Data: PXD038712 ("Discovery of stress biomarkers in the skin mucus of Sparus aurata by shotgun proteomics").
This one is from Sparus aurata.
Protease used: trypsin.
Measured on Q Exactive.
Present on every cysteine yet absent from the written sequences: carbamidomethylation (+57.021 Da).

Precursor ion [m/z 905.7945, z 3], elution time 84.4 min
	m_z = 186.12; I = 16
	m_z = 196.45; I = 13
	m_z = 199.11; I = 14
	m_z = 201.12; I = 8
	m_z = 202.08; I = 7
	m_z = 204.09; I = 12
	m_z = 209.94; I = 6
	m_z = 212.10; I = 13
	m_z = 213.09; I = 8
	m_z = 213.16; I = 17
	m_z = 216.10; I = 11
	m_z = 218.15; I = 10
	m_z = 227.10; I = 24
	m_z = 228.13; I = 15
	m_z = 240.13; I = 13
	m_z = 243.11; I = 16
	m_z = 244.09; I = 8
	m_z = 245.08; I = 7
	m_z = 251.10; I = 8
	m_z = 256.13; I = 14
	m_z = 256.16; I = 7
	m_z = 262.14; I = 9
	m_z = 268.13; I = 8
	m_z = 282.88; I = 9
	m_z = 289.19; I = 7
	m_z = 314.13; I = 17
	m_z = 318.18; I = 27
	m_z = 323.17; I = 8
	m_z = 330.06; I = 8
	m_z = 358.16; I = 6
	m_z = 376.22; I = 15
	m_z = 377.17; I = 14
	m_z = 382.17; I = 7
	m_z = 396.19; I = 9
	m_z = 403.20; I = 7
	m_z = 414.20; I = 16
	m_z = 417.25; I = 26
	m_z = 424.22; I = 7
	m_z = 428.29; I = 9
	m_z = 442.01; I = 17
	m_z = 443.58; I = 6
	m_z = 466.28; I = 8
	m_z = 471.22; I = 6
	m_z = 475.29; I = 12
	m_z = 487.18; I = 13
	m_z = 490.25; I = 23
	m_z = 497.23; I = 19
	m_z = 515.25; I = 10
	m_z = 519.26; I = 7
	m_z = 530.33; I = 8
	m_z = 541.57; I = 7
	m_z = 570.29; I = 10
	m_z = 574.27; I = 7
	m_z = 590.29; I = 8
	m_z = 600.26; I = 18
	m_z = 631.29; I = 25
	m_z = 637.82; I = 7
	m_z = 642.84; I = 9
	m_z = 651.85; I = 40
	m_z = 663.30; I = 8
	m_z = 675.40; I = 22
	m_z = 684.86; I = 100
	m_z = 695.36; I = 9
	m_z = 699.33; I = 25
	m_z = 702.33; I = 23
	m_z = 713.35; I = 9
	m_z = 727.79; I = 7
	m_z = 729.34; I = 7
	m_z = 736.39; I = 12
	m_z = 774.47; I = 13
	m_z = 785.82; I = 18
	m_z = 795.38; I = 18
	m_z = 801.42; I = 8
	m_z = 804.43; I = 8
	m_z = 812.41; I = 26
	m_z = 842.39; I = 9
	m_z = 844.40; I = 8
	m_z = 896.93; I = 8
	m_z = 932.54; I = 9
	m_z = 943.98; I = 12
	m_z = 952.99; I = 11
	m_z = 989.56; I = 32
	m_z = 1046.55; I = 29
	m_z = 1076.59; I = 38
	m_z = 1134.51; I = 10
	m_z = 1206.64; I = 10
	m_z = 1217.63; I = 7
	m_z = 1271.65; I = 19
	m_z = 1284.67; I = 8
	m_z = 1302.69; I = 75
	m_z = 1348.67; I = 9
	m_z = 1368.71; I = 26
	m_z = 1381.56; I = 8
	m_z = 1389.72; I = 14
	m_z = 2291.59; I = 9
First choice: VLNQDELPSTQTSPESGGTVTVVSAAK
Estimated confidence: confident
Chemical formula: C114H191N31O45
Precursor error: +0.2 ppm
Cleavages seen: 15 of 26
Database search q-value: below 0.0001
Organism: Sparus aurata
Precursor neutral mass: 2714.362 Da
Residues the ladder does not order: V1-L2, N3-D5, P8-T12, P14-E15, G18-T19, T21-V22, A26-K27
Fragment assignments: 218.15 (y2), 289.19 (y3), 376.22 (y4), 475.29 (y5), 675.40 (y7), 774.47 (y8), 932.54 (y10), 989.56 (y11), 1076.59 (y12), 1302.69 (y14), 651.85 (y14^2), 1389.72 (y15), 695.36 (y15^2), 213.16 (b2), 570.29 (b5), 699.33 (b6), 812.41 (b7), 201.12 (y2-NH3), 1284.67 (y14-H2O), 642.84 (y14-H2O^2), 943.98 (y20-NH3^2), 795.38 (b7-NH3), 202.08 (int(SGG)), 216.10 (int(GGT)), 314.13 (int(SPE)), 358.16 (int(DEL)), 414.20 (int(PSTQ)), 471.22 (int(LNQD)), 487.18 (int(NQDE)), 515.25 (int(PSTQT))